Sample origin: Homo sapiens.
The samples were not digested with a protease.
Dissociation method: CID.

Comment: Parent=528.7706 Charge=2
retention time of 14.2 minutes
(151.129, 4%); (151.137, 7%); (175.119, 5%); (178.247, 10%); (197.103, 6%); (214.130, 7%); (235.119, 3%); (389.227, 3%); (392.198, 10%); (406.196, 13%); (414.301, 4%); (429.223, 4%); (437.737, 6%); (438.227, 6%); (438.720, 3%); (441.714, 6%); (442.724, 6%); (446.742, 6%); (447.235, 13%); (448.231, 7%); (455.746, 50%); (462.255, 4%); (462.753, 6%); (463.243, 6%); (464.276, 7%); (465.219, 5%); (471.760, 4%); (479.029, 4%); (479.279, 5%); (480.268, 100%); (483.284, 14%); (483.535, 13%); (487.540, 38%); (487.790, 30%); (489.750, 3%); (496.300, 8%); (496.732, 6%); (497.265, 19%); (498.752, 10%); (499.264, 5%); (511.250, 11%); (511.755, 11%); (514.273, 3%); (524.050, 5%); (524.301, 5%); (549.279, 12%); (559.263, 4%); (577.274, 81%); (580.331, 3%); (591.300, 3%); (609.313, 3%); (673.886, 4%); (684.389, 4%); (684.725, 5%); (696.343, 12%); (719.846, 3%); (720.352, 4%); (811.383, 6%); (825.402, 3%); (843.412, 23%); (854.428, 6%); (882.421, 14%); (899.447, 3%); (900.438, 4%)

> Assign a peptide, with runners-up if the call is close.
GRFSEPHAR
Match probability: 99%
Other candidates: -

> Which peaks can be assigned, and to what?
y1 175.119
b2-NH3 197.103
b2 214.130
internal PH 235.119
b7^2 406.196
b8^2 441.714
b4 448.231
y4-H2O 462.255
y4-NH3 463.243
y4 480.268
a5 549.279
b5-H2O 559.263
b5 577.274
y5-H2O 591.300
y5 609.313
y6 696.343
b7 811.383
y7-H2O 825.402
y7 843.412
a8 854.428
b8 882.421

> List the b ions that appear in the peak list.
b2, b4, b5, b7 and b8.

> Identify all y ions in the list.
y1, y4, y5, y6 and y7.

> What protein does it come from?
cAMP-dependent protein kinase catalytic subunit alpha (PRKACA, P17612), residues 137 to 145 (shared; other genes: 1).

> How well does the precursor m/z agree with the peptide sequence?
Compared with the calculated m/z (528.7703), the error amounts to +0.5 ppm.